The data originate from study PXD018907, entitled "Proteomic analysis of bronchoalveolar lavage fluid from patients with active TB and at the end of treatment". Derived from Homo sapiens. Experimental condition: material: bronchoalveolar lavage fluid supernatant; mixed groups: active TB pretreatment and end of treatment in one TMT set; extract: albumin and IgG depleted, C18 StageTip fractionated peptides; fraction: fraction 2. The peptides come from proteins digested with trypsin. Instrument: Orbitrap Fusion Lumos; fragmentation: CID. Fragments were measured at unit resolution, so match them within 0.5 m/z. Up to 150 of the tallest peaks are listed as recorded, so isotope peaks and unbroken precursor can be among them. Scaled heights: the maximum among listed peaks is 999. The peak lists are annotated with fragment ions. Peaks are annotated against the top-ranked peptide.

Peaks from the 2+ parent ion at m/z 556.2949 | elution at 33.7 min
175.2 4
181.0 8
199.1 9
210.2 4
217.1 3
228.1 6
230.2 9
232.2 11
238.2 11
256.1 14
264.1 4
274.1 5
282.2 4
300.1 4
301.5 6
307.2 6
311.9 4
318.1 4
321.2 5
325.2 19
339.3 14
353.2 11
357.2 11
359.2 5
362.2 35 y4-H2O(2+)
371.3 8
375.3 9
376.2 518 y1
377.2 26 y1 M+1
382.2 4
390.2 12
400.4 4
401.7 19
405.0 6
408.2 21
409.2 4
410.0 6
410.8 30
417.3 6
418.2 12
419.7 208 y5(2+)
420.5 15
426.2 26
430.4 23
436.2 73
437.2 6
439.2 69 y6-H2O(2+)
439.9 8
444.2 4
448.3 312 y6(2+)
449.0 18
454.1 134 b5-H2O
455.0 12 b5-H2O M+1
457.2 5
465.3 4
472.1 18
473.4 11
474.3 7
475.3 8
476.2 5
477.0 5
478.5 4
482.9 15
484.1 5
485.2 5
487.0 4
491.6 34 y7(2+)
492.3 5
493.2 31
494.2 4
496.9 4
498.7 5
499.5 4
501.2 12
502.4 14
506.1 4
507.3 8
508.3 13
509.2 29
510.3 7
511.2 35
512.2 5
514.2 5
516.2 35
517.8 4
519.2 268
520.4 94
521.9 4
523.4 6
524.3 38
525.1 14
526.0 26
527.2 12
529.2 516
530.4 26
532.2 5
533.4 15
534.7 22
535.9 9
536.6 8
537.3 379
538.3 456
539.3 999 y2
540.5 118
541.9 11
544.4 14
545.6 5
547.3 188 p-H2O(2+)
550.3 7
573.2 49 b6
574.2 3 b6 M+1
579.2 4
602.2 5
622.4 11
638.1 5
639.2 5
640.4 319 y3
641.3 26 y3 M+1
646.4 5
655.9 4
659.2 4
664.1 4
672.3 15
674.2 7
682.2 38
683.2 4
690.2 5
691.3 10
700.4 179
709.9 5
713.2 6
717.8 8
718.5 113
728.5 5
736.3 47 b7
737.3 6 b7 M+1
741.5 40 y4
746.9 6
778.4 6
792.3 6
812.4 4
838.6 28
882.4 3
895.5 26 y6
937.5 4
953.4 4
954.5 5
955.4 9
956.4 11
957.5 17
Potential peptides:
* ESGPTTYK[TMT6plex] (prob. 99%)
Mods: a TMT 6/10/11-plex tag on K8 | Theoretical neutral mass: 1110.5760 Da | Error: -0.7 ppm | Intensity explained: 47% | Cleavages seen: 7 of 7 | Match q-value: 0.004 | Residues the ladder does not order: none